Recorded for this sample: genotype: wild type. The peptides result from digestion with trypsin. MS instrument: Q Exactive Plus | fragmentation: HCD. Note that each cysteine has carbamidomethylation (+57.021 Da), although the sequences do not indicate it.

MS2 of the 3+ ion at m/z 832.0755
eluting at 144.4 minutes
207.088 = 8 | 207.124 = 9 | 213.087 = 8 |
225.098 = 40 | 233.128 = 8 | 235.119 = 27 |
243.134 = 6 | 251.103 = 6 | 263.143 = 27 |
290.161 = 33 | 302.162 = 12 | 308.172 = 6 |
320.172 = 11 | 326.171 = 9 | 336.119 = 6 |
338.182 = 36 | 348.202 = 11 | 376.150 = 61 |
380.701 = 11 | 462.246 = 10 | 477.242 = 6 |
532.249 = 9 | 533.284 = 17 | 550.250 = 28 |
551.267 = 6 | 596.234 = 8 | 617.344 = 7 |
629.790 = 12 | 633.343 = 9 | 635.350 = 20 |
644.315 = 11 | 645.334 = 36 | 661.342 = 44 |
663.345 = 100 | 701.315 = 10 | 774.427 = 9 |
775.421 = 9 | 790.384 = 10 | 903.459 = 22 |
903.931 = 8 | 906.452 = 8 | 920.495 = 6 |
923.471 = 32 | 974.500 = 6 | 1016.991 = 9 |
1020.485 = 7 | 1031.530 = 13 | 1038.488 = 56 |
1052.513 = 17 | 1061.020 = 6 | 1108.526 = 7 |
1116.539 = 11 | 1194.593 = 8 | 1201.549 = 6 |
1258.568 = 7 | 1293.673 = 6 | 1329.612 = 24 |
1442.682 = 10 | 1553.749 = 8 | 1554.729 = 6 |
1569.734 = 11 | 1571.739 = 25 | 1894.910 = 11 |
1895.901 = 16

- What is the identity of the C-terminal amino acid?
  Methionine [M].

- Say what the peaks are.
  263.143 (y2), 1052.513 (y9), 1293.673 (y12), 225.098 (b2), 338.182 (b3), 663.345 (b6), 380.701 (b7(2+)), 923.471 (b8), 1038.488 (b9), 1201.549 (b10), 1258.568 (b11), 629.790 (b11(2+)), 1329.612 (b12), 1442.682 (b13), 1571.739 (b14), 1016.991 (b18(2+)), 1116.539 (b20(2+)), 906.452 (y8-NH3), 1554.729 (y14-NH3), 207.088 (b2-H2O), 320.172 (b3-H2O), 532.249 (b5-H2O), 645.334 (b6-H2O), 1020.485 (b9-H2O), 635.350 (a6), 207.124 (internal PH-CO), 213.087 (internal PD), 235.119 (internal PH), 243.134 (internal LE), 326.171 (internal LPD), 336.119 (internal DYG), 348.202 (internal PHI), 376.150 (internal PYD), 462.246 (internal PHIN), 477.242 (internal LEPH), 533.284 (internal PHINA), 596.234 (internal PYDYG), 661.342 (internal PHINAQ), 701.315 (internal PDLPYD)

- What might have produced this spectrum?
  1) HSLPDLPYDYGALEPHINAQIM: 0.99

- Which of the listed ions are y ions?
  y2, y9 and y12.

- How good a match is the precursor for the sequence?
  Compared with the calculated m/z (832.0739), the error amounts to +1.9 ppm.

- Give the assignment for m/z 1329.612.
  Peak at m/z 1329.612, assigned b12: the first 12 residues (HSLPDLPYDYGA), charge 1+.